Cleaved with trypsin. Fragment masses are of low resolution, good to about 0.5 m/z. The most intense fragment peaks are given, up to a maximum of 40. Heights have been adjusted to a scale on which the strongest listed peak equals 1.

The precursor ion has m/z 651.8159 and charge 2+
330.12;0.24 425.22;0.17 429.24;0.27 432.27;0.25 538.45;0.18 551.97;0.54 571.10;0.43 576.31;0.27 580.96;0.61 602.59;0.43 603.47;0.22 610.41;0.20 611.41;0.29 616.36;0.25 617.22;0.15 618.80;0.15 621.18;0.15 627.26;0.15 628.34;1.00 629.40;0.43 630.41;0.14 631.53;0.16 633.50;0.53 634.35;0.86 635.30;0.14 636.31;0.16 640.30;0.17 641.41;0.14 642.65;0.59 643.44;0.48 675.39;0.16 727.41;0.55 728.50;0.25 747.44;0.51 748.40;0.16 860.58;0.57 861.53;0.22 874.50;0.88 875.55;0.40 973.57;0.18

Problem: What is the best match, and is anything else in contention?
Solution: AEEVFVGSAEHK
Estimated confidence: firm, 99%

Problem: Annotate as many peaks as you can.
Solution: 628.34: y(6), 727.41: y(7), 874.50: y(8), 973.57: y(9), 551.97: y(10)^2+, 616.36: y(11)^2+, 330.12: b(3), 429.24: b(4), 576.31: b(5), 675.39: b(6), 642.65: precursor-H2O^2+, 629.40: y(6) isotope, 728.50: y(7) isotope, 875.55: y(8) isotope

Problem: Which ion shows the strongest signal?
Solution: The identity of the m/z 628.34 peak is y(6): the last 6 residues (GSAEHK), charge 1+.

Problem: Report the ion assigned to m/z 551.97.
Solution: The peak at m/z 551.97 belongs to y(10)^2+, i.e. the last 10 residues (EVFVGSAEHK), charge 2+.